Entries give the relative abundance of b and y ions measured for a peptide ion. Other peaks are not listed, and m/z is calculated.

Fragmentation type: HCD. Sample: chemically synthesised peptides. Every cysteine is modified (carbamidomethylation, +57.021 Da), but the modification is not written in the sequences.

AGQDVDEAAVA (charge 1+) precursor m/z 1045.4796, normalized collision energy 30
372.151 = 999 <b4>
857.364 = 969 <b9>
786.326 = 819 <b8>
471.220 = 729 <b5>
257.124 = 390 <b3>
715.289 = 380 <b7>
956.432 = 290 <b10>
586.247 = 200 <b6>
129.066 = 100 <b2>

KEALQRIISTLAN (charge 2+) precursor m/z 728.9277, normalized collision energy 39
570.840 = 999 <b10++>
476.801 = 839 <b8++>
133.061 = 799 <y1>
363.716 = 799 <b6++>
420.259 = 799 <b7++>
839.510 = 719 <b7>
520.317 = 679 <b9++>
726.426 = 679 <b6>
952.594 = 599 <b8>
1199.711 = 599 <y11>
1140.674 = 559 <b10>
258.145 = 519 <b2>
204.098 = 360 <y2>
1039.626 = 360 <b9>
627.382 = 320 <b11++>
329.182 = 280 <b3>
1015.589 = 280 <y9>
1328.753 = 280 <y12>
1128.674 = 240 <y10>
442.266 = 200 <b4>
1253.758 = 160 <b11>
317.182 = 120 <y3>
662.901 = 120 <b12++>
570.325 = 80 <b5>

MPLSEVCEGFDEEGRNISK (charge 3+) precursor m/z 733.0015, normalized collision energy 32
928.410 = 999 <y16++>
820.373 = 477 <y14++>
984.952 = 403 <y17++>
770.838 = 373 <y13++>
342.185 = 358 <b3>
147.113 = 343 <y1>
1047.506 = 328 <y9>
932.480 = 283 <y8>
1033.478 = 268 <y18++>
1251.596 = 268 <y11>
1540.670 = 268 <y13>
234.145 = 239 <y2>
884.894 = 209 <y15++>
803.437 = 194 <y7>
626.302 = 149 <y11++>
690.823 = 134 <y12++>
1380.639 = 134 <y12>
466.743 = 119 <y8++>
657.328 = 104 <b6>
1194.575 = 104 <y10>
674.394 = 89 <y6>